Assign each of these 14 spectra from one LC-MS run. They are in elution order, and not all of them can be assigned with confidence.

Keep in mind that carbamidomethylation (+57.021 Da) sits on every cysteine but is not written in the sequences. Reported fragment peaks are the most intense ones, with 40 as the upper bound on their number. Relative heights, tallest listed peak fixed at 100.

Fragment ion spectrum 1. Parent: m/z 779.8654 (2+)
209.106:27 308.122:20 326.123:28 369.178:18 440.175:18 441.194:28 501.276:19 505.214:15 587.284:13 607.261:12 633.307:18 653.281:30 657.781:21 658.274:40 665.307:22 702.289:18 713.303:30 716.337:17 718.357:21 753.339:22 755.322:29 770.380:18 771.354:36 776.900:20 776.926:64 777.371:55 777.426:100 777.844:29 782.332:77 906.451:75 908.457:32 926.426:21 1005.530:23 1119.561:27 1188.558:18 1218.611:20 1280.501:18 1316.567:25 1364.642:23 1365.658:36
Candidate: GHMNNVSSVMFHAK
How sure: fairly high
Competing matches: none in contention
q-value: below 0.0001
Peaks accounted for:
  633.307 y5
  906.451 y8 +SSV
  1005.530 y9 +V
  1119.561 y10 +N
  1364.642 y12 +MN
  326.123 b3 +GHM
  440.175 b4 +N
  653.281 b6 +NV
  926.426 b9 +SSV
  308.122 b3-H2O
  771.354 precursor-NH3++

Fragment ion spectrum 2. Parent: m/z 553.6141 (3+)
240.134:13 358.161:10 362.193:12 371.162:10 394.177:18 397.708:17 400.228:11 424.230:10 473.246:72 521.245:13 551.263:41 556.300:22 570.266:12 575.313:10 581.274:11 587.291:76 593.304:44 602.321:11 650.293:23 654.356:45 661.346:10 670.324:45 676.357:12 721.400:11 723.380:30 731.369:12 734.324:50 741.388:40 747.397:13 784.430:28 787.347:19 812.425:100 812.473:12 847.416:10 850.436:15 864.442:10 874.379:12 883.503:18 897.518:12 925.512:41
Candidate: RPITADSALM(+15.99)NPNSR
How sure: fairly high
Competing matches: none in contention
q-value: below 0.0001
Peaks accounted for:
  473.246 y4
  587.291 y5 +N
  734.324 y6 +M(+15.99)
  847.416 y7 +L
  654.356 b6
  741.388 b7 +S
  812.425 b8 +A
  925.512 b9 +L
  570.266 y5-NH3
  670.324 y6-CH4SO
  723.380 b7-H2O
  362.193 b7-H2O++
  397.708 b8-H2O++
  784.430 a8
  897.518 a9

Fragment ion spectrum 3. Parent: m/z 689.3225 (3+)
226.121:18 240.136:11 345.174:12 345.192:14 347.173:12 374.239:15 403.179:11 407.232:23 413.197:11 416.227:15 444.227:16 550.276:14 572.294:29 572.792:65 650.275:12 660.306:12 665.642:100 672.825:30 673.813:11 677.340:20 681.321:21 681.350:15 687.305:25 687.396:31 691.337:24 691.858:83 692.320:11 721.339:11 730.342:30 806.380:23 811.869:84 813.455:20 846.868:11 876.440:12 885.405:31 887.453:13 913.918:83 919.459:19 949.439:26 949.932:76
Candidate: APAGFYDTADEDRPADQVK
How sure: fairly high
Competing matches: none in contention
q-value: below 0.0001
Peaks accounted for:
  374.239 y3 +QVK
  813.455 y7
  407.232 y7++
  672.825 y12++
  730.342 y13++ +D
  811.869 y14++ +Y
  885.405 y15++ +F
  913.918 y16++ +G
  949.439 y17++ +A
  665.642 y18+++ +P
  240.136 b3 +APA
  444.227 b5 +GF
  846.868 b16++
  721.339 y13-H2O++
  226.121 int(PAG)

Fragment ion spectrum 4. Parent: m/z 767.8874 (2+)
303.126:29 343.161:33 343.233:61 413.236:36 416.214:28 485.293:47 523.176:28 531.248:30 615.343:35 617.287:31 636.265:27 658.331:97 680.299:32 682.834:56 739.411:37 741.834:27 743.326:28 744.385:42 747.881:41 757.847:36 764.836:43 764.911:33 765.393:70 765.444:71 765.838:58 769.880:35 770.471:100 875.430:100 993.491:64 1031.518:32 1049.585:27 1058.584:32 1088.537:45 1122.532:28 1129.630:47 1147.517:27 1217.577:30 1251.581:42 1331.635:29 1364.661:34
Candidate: AVLEEGGHFSGIYR
How sure: fairly high
Competing matches: none in contention
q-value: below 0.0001
Peaks accounted for:
  993.491 y9
  1122.532 y10 +E
  1251.581 y11 +E
  1364.661 y12 +L
  682.834 y12++
  413.236 b4
  617.287 y11-H2O++

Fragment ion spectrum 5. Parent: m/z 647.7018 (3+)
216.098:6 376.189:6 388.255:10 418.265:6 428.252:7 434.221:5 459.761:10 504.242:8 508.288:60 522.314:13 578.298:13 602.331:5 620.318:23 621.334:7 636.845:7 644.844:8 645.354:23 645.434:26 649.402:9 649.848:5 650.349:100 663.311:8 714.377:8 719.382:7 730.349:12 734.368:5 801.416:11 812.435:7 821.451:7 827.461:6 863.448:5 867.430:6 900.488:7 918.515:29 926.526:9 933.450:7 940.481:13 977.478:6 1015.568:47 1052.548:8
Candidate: IVSQITANVPPEAVPHLR
How sure: fairly high
Competing matches: none in contention
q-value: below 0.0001
Peaks accounted for:
  522.314 y4
  918.515 y8
  459.761 y8++
  1015.568 y9 +P
  508.288 y9++
  428.252 b4
  827.461 b8
  926.526 b9 +V
  216.098 int(SQ)

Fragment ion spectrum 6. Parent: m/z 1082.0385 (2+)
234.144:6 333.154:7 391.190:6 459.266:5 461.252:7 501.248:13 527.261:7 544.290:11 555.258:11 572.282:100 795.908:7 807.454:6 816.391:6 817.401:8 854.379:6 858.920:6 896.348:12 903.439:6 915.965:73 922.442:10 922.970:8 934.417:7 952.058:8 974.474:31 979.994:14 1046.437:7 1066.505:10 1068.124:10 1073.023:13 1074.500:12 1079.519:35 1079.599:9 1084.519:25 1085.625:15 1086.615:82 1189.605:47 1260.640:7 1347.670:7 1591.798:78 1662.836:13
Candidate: FGQPAAPFSAPAVSESSGQISK
How sure: fairly high
Competing matches: none in contention
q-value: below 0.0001
Peaks accounted for:
  234.144 y2 +SK
  922.442 y9
  1189.605 y12 +PAV
  1260.640 y13 +A
  1347.670 y14 +S
  1591.798 y16 +PF
  1662.836 y17 +A
  915.965 y19++ +PA
  979.994 y20++ +Q
  333.154 b3 +FGQ
  501.248 b5 +PA
  572.282 b6 +A
  903.439 b9 +PFS
  974.474 b10 +A
  817.401 y8-H2O
  858.920 y18-NH3++
  555.258 b6-NH3
  544.290 a6
  1073.023 precursor-H2O++

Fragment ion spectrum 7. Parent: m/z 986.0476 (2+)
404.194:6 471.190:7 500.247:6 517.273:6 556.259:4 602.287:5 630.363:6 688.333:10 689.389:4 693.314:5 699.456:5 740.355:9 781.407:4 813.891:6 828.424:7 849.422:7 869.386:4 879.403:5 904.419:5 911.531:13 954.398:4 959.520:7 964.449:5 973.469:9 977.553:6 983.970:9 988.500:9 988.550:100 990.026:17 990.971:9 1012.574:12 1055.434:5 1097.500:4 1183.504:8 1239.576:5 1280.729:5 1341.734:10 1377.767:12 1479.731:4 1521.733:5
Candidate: QFIAGISELTPDAVQILR
How sure: fairly high
Competing matches: none in contention
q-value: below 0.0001
Peaks accounted for:
  699.456 y6
  911.531 y8 +PD
  1012.574 y9 +T
  1341.734 y12 +SEL
  517.273 b5
  630.363 b6 +I
  959.520 b9 +SEL
  500.247 b5-NH3
  828.424 b8-H2O
  977.553 precursor-NH3++

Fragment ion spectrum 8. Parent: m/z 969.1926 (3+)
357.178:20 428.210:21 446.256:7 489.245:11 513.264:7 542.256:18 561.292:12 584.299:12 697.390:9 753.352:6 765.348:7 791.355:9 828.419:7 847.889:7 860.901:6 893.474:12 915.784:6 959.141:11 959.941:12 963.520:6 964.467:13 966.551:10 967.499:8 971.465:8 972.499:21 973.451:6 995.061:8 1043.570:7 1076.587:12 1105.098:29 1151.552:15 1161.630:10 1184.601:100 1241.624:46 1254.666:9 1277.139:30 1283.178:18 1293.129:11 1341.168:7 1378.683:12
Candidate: NILGDALGYGPQLSEHIILDAGLVPTTK
How sure: fairly high
Competing matches: none in contention
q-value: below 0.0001
Peaks accounted for:
  446.256 y4
  966.551 y18++
  995.061 y19++ +G
  1076.587 y20++ +Y
  1105.098 y21++ +G
  1161.630 y22++ +L
  1254.666 y24++ +DA
  1283.178 y25++ +G
  513.264 b5
  584.299 b6 +A
  697.390 b7 +L
  963.520 precursor-NH3+++
  357.178 int(LGDA)

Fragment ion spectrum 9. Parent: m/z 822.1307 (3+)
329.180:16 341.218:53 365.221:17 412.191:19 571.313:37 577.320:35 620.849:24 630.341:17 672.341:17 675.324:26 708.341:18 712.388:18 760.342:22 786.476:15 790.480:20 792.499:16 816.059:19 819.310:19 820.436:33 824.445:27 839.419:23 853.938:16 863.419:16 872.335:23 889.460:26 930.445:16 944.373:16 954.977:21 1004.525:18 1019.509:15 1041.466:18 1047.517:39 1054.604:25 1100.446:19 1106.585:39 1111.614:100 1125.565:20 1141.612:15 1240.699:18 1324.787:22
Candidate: LRDDLVTSLQVLGDFPGLLAPPK
How sure: fairly high
Competing matches: none in contention
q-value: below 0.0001
Peaks accounted for:
  341.218 y3 +PPK
  792.499 y8
  1054.604 y10 +DF
  1111.614 y11 +G
  712.388 b6
  1141.612 b10
  571.313 b10++
  1240.699 b11 +V
  620.849 b11++
  329.180 int(SLQ)

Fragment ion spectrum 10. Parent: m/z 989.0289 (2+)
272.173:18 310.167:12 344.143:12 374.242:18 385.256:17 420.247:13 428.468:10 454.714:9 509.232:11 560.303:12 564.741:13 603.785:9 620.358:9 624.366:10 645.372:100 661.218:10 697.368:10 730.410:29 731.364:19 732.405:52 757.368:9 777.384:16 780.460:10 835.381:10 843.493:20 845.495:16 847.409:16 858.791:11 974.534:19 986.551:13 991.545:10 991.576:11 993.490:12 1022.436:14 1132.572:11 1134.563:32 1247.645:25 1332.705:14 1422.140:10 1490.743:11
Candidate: LIFLDQLCEISPYLPR
How sure: high
Competing matches: none in contention
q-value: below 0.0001
Peaks accounted for:
  272.173 y2 +PR
  385.256 y3 +L
  645.372 y5 +PY
  732.405 y6 +S
  845.495 y7 +I
  974.534 y8 +E
  1134.563 y9 +C
  1247.645 y10 +L
  1490.743 y12 +DQ
  374.242 b3 +LIF
  730.410 b6 +LDQ
  843.493 b7 +L
  1132.572 b9 +CE
  1332.705 b11 +IS

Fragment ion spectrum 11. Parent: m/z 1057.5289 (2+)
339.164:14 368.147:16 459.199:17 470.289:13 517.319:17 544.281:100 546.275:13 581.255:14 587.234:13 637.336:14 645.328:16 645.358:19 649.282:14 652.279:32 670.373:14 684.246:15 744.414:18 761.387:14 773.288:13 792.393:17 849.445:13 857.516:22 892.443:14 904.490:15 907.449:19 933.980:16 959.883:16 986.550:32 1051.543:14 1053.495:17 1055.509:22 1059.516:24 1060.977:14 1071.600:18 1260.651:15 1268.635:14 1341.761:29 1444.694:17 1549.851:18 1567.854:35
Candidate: EDQVDDAELLELVELEVR
How sure: fairly high
Competing matches: none in contention
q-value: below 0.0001
Peaks accounted for:
  645.358 y5
  744.414 y6 +V
  857.516 y7 +L
  986.550 y8 +E
  1341.761 y11 +ELL
  587.234 b5
  773.288 b7 +DA
  684.246 b6-H2O

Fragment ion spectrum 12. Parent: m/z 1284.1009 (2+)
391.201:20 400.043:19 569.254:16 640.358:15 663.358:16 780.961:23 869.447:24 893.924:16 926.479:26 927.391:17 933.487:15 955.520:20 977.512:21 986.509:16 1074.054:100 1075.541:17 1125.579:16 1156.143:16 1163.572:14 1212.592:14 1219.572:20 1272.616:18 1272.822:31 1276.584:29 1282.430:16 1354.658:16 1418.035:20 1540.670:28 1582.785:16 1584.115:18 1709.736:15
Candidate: FFDEAMMVELAQQTGDLHLQMI
How sure: low
Competing matches: none in contention
Peaks accounted for:
  391.201 y3 +QMI
  869.447 y7
  926.479 y8 +G
  1354.658 y12
  1540.670 b13

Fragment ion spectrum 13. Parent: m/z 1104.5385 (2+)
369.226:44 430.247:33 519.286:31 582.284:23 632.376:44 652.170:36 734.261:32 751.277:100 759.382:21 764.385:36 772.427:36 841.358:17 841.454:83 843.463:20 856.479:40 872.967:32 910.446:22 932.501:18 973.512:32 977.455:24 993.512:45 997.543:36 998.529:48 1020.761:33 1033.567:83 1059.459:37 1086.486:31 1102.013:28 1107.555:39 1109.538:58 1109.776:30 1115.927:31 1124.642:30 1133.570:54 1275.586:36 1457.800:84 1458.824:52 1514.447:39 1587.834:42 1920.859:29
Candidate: GMGEDNFPDLVPWLFETLK
How sure: low
Competing matches: none in contention
Peaks accounted for:
  1033.567 y8
  1457.800 y12
  751.277 b7
  1587.834 y13-NH3

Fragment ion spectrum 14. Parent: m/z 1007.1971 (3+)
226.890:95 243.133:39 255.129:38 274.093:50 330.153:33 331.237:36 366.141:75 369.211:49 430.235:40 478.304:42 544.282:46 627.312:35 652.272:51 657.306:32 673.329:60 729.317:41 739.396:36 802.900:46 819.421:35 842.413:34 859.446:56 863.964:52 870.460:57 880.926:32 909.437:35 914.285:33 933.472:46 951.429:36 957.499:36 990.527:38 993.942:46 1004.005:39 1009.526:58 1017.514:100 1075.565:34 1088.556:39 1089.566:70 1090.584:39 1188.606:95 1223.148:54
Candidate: EFPGITITSVESTIELLTAFNMFFIAK
How sure: fairly high
Competing matches: none in contention
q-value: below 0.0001
Peaks accounted for:
  331.237 y3 +IAK
  478.304 y4 +F
  870.460 y7 +NMF
  1017.514 y8 +F
  1088.556 y9 +A
  544.282 b5
  859.446 b8 +TIT
  739.396 y6-NH3
  627.312 b6-H2O

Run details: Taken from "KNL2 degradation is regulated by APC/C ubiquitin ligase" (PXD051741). Sample species: Arabidopsis thaliana. Experimental condition: extract: IgG bead affinity purification, in-gel tryptic digest. The proteins were cleaved with trypsin. The measurements were made on maXis.